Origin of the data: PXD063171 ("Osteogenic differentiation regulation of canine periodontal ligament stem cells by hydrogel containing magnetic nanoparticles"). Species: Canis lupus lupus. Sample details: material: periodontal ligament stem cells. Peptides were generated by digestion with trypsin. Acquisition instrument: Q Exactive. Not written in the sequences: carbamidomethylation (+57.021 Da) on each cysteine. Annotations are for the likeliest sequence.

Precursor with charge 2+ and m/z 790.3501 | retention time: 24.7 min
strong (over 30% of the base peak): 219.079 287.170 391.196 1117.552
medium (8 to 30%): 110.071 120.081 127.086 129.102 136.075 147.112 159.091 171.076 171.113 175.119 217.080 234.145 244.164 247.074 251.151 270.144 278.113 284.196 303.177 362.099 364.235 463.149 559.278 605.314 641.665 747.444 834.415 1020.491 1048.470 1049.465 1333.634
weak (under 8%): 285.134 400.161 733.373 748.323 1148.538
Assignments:
147.11  y1
234.15  y2
605.31  y5
733.37  y6
834.42  y7
1020.49  y8
1117.55  y9
559.28  y9^2
1333.63  y11
247.07  b2
362.10  b3
463.15  b4
129.10  y1-H2O
219.08  a2
159.09  imm W
Sequence: DMDTPWTQEEISK
Confidence in the match: secure
Calculated monoisotopic mass: 1578.6872 Da
Mass error: -1.0 ppm
Backbone bonds with an ion: 9 of 12
Organism: Canis lupus
Observed mass: 1578.686 Da